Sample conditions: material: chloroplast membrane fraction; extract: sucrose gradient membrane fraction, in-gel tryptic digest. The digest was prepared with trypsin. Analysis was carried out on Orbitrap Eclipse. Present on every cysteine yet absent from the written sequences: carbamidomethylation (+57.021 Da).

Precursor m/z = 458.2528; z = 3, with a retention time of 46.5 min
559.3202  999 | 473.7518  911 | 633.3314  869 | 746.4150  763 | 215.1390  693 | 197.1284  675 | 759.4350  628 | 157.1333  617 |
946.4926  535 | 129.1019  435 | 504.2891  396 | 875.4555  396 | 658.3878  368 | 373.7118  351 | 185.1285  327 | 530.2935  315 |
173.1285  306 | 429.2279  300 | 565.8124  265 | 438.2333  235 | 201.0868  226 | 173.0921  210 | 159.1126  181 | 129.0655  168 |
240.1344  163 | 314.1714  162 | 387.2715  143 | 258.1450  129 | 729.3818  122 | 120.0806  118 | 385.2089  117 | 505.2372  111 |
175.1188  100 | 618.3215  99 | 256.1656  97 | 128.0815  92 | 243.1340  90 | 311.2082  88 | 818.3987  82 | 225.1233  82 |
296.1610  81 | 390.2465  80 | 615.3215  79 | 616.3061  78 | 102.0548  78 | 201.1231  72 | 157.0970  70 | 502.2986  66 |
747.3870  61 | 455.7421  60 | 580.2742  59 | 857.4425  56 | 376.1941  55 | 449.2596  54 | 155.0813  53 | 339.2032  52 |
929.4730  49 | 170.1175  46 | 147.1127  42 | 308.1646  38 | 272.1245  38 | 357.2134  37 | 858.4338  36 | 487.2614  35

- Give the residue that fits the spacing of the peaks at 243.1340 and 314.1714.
  Taking the difference yields 71.0374, in agreement with alanine (A), residue mass 71.0371.

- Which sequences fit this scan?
  EIALAEIENSRK
Posterior probability: 99%

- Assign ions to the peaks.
  473.75: y(8) 2+; 633.33: y(5); 746.42: y(6); 215.14: a(2); 157.13: internal IA-CO; 946.49: y(8); 129.10: y(1)-H2O; 504.29: y(4); 875.46: y(7); 373.71: y(6) 2+; 185.13: internal IA; 530.29: y(9) 2+; 429.23: y(7)-H2O 2+; 565.81: y(10) 2+; 438.23: y(7) 2+; 201.09: internal AE; 173.09: internal AE-CO; 314.17: b(3); 385.21: internal ALAE; 256.17: internal ALA; 243.13: b(2); 225.12: b(2)-H2O; 296.16: b(3)-H2O; 390.25: y(3); 615.32: y(5)-H2O; 616.31: y(5)-NH3; 102.05: a(1); 857.44: y(7)-H2O; 929.47: y(8)-NH3; 147.11: y(1); 308.16: y(5)-H2O 2+; 858.43: y(7)-NH3; 487.26: y(4)-NH3
Likely interfering peptide: GVTVGDVIR (2+), giving 157.10: b(2); 175.12: y(1); 258.15: b(3); 357.21: b(4); 387.27: y(3); 502.30: y(4); 559.32: y(5); 658.39: y(6); 759.44: y(7)